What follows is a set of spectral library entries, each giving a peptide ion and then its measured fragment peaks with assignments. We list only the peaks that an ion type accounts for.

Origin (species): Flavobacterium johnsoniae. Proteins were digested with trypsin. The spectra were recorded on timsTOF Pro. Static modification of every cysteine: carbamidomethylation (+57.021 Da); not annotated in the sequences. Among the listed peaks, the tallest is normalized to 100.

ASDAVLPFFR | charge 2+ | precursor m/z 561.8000
256.097 3 b3-H2O
274.102 16 b3
317.145 3 a4
322.189 3 y2
345.138 15 b4
381.215 2 y6-NH3++
416.212 10 a5
444.211 7 b5
469.253 4 y3
549.281 7 y4-NH3
566.308 100 y4
662.362 3 y5-NH3
679.392 94 y5
778.460 54 y6
849.491 14 y7
964.516 7 y8
Est. probability: 0.99